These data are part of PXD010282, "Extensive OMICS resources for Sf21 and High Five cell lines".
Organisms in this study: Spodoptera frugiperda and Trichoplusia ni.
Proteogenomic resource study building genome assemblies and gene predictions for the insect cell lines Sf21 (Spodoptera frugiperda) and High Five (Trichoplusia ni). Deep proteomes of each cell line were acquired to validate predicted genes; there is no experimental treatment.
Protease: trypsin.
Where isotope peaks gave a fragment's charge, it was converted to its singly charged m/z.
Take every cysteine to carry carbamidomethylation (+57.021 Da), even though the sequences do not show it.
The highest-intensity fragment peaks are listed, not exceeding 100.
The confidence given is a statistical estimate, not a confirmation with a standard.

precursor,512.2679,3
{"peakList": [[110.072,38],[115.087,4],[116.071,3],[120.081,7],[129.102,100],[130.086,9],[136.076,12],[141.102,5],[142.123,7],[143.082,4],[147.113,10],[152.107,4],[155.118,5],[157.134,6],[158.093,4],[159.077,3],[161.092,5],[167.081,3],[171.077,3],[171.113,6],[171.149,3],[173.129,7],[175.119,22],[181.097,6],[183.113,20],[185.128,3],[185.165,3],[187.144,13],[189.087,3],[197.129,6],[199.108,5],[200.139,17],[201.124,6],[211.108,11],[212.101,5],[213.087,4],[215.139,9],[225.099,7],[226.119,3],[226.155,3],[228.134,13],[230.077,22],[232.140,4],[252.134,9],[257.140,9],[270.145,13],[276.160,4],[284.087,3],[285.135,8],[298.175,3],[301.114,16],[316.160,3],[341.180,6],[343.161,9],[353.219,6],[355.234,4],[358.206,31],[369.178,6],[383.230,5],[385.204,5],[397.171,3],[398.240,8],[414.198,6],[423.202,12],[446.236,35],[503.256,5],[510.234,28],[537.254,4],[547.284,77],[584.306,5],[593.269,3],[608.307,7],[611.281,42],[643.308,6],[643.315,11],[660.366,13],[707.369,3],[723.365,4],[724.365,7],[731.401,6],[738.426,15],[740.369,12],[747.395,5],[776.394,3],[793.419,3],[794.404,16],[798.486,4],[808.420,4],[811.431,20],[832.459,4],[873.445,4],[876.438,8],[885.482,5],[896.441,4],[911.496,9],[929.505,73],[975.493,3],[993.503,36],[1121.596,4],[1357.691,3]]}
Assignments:
y1-NH3 158.093
y1 175.119
a2 200.139
b2-NH3 211.108
y3++ 212.101
b2 228.134
int(PTA-H2O) 252.134
int(PTA) 270.145
int(NDA) 301.114
b3 343.161
int(PTAI) 383.230
b4-NH3 397.171
int(AKPT) 398.240
b4 414.198
y3 423.202
y4-CH4SO 446.236
y4 510.234
y5-CH4SO 547.284
y5-H2O 593.269
y5 611.281
y6-CH4SO 660.366
b7-NH3 723.365
y6 724.365
y7-CH4SO 731.401
b8-H2O 793.419
b8-NH3 794.404
b8 811.431
y9-CH4SO 929.505
y9-H2O 975.493
y9 993.503
y10 1121.596
Proposed peptide: LNDAKPTAITSTM(ox)R
Confidence: 0.99
Mods: oxidation on M13; Molecular formula: C63H111N19O23S; Monoisotopic mass: 1533.7821 Da; Explained intensity: 48%